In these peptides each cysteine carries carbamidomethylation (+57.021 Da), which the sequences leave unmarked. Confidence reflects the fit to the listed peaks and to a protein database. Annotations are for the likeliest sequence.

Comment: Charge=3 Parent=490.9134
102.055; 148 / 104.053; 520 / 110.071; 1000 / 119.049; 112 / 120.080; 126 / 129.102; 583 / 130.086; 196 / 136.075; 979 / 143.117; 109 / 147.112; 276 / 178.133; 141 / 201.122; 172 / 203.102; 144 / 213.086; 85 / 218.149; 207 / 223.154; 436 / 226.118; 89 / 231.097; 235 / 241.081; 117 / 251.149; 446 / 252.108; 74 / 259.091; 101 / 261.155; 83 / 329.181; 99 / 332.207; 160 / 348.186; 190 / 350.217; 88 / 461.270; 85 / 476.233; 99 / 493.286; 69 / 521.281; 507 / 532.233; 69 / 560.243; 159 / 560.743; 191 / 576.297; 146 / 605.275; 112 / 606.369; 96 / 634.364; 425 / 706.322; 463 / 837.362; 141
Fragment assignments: imm H = 110.071 | y1-H2O = 129.102 | imm M = 104.053 | b5 = 521.281 | y6 = 706.322 | b2 = 251.149 | a2 = 223.154 | b6 = 634.364 | y1 = 147.112 | int TE = 231.097 | y2 = 218.149 | y1-NH3 = 130.086 | y2-NH3 = 201.122 | b3-H2O = 332.207 | imm E = 102.055 | int TE-CO = 203.102 | y7 = 837.362 | int EE-H2O = 241.081 | y5 = 605.275 | int EE = 259.091 | y3-H2O = 329.181 | y4 = 476.233 | a6 = 606.369 | b3 = 350.217 | int TE-H2O = 213.086 | a5 = 493.286
Interpretation: HLVGNIMTEEEAK - 0.99
Formula: C62H103N17O22S
Precursor mass error: -0.0 ppm
Matched intensity: 73%
Cleavages seen: 9 of 12
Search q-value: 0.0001
Protein: BMA-CYC-1 (bma-cyc-1, A0A0K0IZY1)
Location: 103-115
Organism: Brugia malayi
Stretches of unproven order: H1-L2, G4-N5

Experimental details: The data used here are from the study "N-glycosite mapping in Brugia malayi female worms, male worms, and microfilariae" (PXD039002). Organism: Brugia malayi. Conditions of this sample: material: whole worms; time: adult male; treatment: PNGase F deglycosylation in 18O water; extract: total tryptic peptides (no enrichment). Proteolysis: trypsin. Spectrometer: Q Exactive.